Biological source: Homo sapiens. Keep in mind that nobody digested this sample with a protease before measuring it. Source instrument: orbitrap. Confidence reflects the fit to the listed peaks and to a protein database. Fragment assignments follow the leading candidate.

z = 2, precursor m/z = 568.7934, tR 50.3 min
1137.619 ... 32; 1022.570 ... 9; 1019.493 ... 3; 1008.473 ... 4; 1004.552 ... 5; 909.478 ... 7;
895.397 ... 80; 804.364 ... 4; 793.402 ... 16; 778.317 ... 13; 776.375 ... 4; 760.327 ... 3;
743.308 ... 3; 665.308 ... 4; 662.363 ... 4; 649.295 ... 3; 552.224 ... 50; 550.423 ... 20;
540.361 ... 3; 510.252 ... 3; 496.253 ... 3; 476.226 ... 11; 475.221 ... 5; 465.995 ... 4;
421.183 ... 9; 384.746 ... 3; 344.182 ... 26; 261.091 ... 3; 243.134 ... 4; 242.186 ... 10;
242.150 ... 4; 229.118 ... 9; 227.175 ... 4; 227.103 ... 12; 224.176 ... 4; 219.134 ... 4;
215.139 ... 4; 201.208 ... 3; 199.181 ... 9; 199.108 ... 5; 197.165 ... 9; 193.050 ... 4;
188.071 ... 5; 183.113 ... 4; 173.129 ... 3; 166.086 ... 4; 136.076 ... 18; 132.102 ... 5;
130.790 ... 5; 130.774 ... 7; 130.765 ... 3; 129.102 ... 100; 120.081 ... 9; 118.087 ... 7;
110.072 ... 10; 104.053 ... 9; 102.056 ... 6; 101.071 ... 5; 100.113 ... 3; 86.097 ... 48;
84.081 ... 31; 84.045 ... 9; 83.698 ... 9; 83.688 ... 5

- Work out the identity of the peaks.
  118.087	y1
344.182	y3
475.221	y4
895.397	y8
1008.473	y9
242.186	b2
662.363	b6
793.402	b7
1019.493	b9
510.252	b9 2+
229.118	y2-H2O
224.176	b2-H2O
776.375	b7-NH3
421.183	internal PEGH
552.224	internal PEGHM
84.045	Imm-E-H2O
84.081	Imm-K-NH3
86.097	Imm-L/I
102.056	Imm-E
104.053	Imm-M
110.072	Imm-H

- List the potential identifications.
  KLPEGHMPEV (confidence 99%)

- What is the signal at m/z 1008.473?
  Peak at m/z 1008.473, assigned y9: the last 9 residues (LPEGHMPEV), charge 1+.

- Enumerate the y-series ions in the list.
  y1, y3, y4, y8 and y9.

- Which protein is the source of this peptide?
  Protein AHNAK2 (AHNAK2, Q8IVF2), residues 4530 to 4539.